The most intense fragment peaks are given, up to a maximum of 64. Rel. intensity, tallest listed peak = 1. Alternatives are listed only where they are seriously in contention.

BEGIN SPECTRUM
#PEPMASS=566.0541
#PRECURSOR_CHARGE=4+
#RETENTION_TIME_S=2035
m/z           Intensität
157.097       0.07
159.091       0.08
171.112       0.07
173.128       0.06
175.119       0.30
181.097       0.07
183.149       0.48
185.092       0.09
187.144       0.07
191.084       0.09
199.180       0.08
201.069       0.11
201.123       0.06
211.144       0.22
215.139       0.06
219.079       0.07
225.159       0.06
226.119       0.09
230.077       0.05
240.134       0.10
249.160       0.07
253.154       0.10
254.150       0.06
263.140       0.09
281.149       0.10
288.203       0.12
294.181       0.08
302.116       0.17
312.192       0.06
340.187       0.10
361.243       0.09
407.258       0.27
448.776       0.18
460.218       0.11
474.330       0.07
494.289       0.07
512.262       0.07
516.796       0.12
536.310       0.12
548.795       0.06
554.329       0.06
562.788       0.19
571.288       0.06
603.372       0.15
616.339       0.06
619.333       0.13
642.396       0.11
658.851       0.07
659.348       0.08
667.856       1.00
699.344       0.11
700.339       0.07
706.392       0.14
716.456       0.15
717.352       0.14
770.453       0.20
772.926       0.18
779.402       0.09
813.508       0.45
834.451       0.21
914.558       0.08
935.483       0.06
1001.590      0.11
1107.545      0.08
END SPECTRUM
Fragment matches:
| m/z | ion |
|---|---|
| 175.119 | y1 |
| 494.289 | y3 |
| 512.262 | y8^2+ |
| 562.788 | y9^2+ |
| 619.333 | y10^2+ |
| 667.856 | y11^2+ |
| 772.926 | y13^2+ |
| 717.352 | b6 |
| 1107.545 | y9-NH3 |
| 658.851 | y11-H2O^2+ |
| 659.348 | y11-NH3^2+ |
| 240.134 | b2-H2O |
| 571.288 | b5-H2O |
| 699.344 | b6-H2O |
| 700.339 | b6-NH3 |
| 294.181 | internal-PLT-H2O |
| 312.192 | internal-PLT |
| 460.218 | internal-PSFQ |
Likeliest peptide: EKPSFQPLPLTAESLEYRR [90%]
Molecular formula: C102H161N27O31
Monoisotopic mass: 2260.1852 Da
Error: +0.9 ppm
Explained intensity: 35%
Protein: Protein SSD1 (SSD1, P24276)
Observed mass: 2260.187 Da
Residues the ladder does not order: E1-Q6, P7-L8, A12-E16, Y17-R18

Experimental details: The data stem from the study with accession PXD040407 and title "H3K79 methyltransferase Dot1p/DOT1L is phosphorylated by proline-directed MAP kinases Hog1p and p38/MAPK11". The biological source of the sample is Saccharomyces cerevisiae. Proteolysis was carried out with trypsin. Instrument | Q Exactive HF.